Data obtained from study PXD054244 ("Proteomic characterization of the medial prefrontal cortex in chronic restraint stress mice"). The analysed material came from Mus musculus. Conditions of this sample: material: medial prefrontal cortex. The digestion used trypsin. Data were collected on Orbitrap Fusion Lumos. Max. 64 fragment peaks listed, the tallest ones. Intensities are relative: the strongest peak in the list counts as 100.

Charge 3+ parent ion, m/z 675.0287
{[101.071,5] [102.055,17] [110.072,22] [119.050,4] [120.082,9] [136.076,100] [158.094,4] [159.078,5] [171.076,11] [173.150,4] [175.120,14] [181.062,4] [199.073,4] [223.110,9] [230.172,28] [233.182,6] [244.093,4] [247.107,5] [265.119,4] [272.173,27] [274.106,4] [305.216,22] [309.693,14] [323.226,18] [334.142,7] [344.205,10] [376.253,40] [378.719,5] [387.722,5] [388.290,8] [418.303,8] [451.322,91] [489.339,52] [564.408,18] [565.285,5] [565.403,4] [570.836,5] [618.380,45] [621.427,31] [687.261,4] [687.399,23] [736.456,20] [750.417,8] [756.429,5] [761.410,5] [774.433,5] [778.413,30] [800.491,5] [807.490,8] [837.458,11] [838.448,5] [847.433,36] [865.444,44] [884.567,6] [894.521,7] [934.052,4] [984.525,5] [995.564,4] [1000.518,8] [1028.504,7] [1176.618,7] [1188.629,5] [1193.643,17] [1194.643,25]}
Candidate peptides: {"[TMTpro]-AIEC[Carbamidomethyl]SYTSADGLK[TMTpro]": "confident"}
Modified residues: a TMTpro tag on the N-terminus, carbamidomethylation on C4 and a TMTpro tag on K13
Molecular formula: C75[13C]14H145N17[15N]4O29S
Calculated mass: 2022.0589 Da
Precursor error: +2.7 ppm
Share of listed intensity explained: 62%
Backbone bonds with an ion: 12 of 12
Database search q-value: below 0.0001
Order not shown by the fragments: none
Peak identities:
- immonium E, 102.055
- immonium Y, 136.076
- int(SA), 159.078
- int(ADG), 244.093
- int(YT-H2O), 247.107
- int(YT), 265.119
- int(SAD), 274.106
- tag ion, 305.216
- b1, 376.253
- y1, 451.322
- b2, 489.339
- y2, 564.408
- b3, 618.380
- y3, 621.427
- y4, 736.456
- a4, 750.417
- b4, 778.413
- y5, 807.490
- b5-H2O, 847.433
- b5, 865.444
- y6, 894.521
- y7, 995.564
- a6, 1000.518
- b6, 1028.504